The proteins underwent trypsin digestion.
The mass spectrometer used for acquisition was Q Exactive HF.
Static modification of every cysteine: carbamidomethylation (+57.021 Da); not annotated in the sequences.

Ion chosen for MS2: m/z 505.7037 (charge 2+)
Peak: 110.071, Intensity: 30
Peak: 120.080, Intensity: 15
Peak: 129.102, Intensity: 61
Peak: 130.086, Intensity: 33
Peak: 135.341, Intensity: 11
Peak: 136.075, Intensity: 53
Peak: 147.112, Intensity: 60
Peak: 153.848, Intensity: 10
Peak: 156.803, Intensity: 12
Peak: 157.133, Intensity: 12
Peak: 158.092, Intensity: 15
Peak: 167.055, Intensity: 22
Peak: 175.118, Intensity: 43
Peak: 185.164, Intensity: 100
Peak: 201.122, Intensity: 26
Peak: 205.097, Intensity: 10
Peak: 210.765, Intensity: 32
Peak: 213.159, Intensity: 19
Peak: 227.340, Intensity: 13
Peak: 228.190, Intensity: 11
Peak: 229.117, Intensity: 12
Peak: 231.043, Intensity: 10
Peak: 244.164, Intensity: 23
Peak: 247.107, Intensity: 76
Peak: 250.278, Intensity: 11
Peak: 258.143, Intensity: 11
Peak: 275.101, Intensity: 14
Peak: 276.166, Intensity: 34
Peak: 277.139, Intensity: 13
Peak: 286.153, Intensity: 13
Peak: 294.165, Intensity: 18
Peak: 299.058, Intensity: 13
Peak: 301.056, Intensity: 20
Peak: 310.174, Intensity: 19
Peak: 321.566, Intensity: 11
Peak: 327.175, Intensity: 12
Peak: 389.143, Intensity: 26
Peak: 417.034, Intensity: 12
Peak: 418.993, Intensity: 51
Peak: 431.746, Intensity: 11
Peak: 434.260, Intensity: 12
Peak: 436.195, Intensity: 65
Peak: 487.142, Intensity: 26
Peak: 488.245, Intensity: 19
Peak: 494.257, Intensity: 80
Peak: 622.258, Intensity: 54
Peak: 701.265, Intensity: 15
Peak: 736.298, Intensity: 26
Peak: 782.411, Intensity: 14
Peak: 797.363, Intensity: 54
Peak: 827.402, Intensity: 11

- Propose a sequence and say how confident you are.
  (pyro)-QYNDACTR (99%)

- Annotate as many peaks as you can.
  a2 at 247.107, y3 at 436.195, y5 at 622.258, imm Y at 136.075, y1 at 175.118, y2 at 276.166, b3 at 389.143, y6 at 736.298, b4-NH3 at 487.142, y1-NH3 at 158.092, b2 at 275.101

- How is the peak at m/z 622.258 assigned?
  mz=622.258; ion=y5; description=the last 5 residues (DACTR), charge 1+

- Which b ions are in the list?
  b2 and b3.

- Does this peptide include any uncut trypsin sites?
  Count: 0.

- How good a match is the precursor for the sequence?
  Calculated m/z 505.7034 implies an error of +0.5 ppm.